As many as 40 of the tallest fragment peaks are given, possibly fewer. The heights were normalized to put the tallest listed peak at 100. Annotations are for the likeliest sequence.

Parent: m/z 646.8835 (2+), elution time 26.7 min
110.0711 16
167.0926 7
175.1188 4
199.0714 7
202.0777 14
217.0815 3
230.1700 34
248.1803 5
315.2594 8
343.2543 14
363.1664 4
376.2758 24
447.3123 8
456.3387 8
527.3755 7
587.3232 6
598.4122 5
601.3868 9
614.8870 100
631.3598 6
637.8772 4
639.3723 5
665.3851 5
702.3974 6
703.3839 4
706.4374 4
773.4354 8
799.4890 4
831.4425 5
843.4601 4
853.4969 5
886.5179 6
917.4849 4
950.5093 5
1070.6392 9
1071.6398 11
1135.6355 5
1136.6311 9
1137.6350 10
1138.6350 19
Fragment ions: 614.8870 -> parent-CH4SO²⁺; 230.1700 -> whole tag; 376.2758 -> y1; 343.2543 -> b1; 456.3387 -> b2; 773.4354 -> y6-CH4SO; 315.2594 -> a1; 527.3755 -> b3; 886.5179 -> y7-CH4SO; 702.3974 -> y5-CH4SO; 631.3598 -> y4-CH4SO; 950.5093 -> y7; 598.4122 -> b4; 853.4969 -> b7-CH4SO; 637.8772 -> parent-H2O²⁺
Call: (tmt)-LLAAGM(ox)DK(tmt) (very strong, 98%)
Modifications: a TMT 6/10/11-plex tag on the N-terminus, oxidation on M6 and a TMT 6/10/11-plex tag on K8; Molecular formula: C51[13C]8H103N11[15N]2O16S; Theoretical neutral mass: 1291.7576 Da; Precursor mass error: -3.9 ppm; Matched intensity: 57%; Neutral mass: 1291.752 Da; Residues the ladder does not order: G5-D7

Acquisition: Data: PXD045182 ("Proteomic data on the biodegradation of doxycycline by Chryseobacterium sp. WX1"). The analysed material came from Chryseobacterium sp. P567. Sample details: strain: WX1; material: cells; time: 24 h; medium: doxycycline degradation medium. The proteins underwent trypsin digestion. Precursors were fragmented using HCD; instrument: Orbitrap Exploris 480.